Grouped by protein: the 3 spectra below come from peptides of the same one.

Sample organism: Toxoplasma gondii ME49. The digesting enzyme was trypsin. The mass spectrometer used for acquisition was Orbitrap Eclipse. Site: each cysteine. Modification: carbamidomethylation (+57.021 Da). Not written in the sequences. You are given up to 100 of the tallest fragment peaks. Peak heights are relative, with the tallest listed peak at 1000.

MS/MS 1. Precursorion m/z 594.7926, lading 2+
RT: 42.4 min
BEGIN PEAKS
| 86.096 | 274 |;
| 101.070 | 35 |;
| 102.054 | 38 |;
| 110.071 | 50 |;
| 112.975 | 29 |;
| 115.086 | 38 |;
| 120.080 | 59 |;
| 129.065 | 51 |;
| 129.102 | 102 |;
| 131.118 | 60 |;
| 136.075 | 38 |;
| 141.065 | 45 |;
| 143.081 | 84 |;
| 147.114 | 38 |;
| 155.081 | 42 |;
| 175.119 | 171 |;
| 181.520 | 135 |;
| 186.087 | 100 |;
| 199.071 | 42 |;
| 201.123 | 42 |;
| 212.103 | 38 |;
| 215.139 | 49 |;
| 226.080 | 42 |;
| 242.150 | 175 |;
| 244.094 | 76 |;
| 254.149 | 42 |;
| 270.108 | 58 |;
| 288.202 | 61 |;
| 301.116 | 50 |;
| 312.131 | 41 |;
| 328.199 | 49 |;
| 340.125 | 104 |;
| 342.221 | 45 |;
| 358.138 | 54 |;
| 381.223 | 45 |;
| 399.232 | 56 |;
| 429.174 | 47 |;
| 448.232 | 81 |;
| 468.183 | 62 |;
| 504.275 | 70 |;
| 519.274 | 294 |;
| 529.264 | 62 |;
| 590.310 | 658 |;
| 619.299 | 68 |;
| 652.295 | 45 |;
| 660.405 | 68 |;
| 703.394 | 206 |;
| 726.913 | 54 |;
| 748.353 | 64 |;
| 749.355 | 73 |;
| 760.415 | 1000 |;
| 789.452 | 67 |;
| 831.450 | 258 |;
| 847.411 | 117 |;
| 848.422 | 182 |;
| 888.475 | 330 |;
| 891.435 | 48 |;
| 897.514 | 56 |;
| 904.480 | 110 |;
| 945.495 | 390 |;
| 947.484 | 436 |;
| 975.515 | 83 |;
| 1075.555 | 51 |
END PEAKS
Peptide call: GDAGGAGLAACLR
Certainty: secure, 99%
What each peak is:
86.096: imm(L/I)
101.070: int AG-28
115.086: int AA-28
129.065: int AG
143.081: int AA
175.119: y1
186.087: int AGG
226.080: b3-18
242.150: int AGL
244.094: b3
288.202: y2
301.116: b4
340.125: b5-18
358.138: b5
429.174: b6
448.232: y3
468.183: b7-18
519.274: y4
590.310: y5
703.394: y6
760.415: y7
831.450: y8
888.475: y9
945.495: y10

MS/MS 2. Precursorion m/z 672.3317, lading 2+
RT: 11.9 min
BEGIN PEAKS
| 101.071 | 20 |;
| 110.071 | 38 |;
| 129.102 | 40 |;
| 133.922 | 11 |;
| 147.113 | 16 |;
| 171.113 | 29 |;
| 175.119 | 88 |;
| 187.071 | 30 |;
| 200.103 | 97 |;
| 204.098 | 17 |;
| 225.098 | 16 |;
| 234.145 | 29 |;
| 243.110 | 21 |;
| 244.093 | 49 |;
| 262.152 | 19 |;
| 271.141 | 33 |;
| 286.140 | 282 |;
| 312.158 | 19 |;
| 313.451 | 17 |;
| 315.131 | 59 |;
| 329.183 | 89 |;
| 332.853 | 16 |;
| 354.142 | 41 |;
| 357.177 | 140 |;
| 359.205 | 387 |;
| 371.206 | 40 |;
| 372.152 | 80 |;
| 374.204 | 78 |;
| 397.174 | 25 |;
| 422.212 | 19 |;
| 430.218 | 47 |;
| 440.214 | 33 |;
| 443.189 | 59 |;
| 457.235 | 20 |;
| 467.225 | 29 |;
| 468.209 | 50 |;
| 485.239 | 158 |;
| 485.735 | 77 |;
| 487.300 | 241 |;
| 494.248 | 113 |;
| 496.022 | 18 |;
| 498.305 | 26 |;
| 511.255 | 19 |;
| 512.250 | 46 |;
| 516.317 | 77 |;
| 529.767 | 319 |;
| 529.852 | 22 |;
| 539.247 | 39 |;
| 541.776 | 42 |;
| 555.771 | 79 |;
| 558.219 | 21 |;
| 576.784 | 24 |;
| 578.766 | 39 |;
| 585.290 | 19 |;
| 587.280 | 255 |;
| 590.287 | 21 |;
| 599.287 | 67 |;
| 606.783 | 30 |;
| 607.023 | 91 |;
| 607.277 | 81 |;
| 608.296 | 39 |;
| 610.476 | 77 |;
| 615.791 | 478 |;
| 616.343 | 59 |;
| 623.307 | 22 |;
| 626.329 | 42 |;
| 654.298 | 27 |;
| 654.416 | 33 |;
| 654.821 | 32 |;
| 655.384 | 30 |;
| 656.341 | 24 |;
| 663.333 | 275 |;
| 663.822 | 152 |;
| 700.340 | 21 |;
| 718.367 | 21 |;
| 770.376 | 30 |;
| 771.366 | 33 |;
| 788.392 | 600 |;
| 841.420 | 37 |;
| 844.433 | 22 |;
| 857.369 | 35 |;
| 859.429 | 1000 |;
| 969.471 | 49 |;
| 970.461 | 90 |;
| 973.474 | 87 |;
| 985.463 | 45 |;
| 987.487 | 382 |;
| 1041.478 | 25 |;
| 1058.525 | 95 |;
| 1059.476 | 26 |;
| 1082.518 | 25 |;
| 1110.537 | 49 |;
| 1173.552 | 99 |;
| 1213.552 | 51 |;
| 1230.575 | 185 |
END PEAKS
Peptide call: IGDAQADGEKPSR
Certainty: secure, 99%
What each peak is:
101.071: imm(Q)
171.113: b2
175.119: y1
187.071: int DA
200.103: int AQ
244.093: int GDA
262.152: y2
271.141: int AQA
286.140: b3
315.131: int DAQ
329.183: a4
357.177: b4
359.205: y3
372.152: int GDAQ
430.218: y8^2+
467.225: b5-18
468.209: b5-17
485.239: b5
485.735: y9-17^2+
487.300: y4
494.248: y9^2+
529.767: y10^2+
539.247: b6-17
578.766: y11-17^2+
587.280: y11^2+
606.783: y12-18^2+
607.277: y12-17^2+
615.791: y12^2+
616.343: y5
656.341: y6-17
663.333: parent-18^2+
663.822: parent-17^2+
770.376: y7-18
771.366: y7-17
788.392: y7
841.420: y8-18
857.369: b9
859.429: y8
969.471: y9-18
970.461: y9-17
985.463: b10
987.487: y9
1058.525: y10
1082.518: b11
1173.552: y11
1213.552: y12-17
1230.575: y12

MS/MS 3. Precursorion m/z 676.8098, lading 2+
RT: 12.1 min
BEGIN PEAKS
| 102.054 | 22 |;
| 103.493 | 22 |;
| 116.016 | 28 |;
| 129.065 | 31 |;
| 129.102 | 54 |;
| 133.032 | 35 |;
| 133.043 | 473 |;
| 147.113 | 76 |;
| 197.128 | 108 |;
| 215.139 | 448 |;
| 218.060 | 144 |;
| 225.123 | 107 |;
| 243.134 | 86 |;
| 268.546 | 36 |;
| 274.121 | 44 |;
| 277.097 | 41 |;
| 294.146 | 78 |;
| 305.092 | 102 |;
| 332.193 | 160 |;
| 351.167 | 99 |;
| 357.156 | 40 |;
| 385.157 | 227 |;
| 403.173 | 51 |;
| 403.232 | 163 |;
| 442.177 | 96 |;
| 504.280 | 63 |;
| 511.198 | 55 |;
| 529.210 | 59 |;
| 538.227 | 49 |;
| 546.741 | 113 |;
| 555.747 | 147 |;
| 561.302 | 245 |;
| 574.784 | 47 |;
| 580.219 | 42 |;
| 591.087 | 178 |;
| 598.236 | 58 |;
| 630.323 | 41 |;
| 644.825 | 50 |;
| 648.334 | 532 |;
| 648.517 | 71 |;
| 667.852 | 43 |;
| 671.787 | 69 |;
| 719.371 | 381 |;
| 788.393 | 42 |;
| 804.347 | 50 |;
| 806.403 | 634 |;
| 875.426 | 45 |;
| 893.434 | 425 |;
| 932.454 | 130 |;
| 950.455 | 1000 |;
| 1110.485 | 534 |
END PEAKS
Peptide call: ELCGSSASGTAGQK
Certainty: secure, 99%
What each peak is:
102.054: a1
129.065: int AG
129.102: y1-18
133.043: imm(C(cam))
147.113: y1
215.139: a2
218.060: int CG
225.123: b2-18
243.134: b2
274.121: int LC
305.092: int CGS
332.193: y3
385.157: b3-18
403.232: y4
442.177: b4-18
504.280: y5
529.210: b5-18
546.741: y12-18^2+
555.747: y12^2+
561.302: y6
630.323: y7-18
648.334: y7
719.371: y8
788.393: y9-18
806.403: y9
875.426: y10-18
893.434: y10
932.454: y11-18
950.455: y11
1110.485: y12

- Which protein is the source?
  Tetratricopeptide repeat-containing protein (TGME49_255340, A0A125YQ18).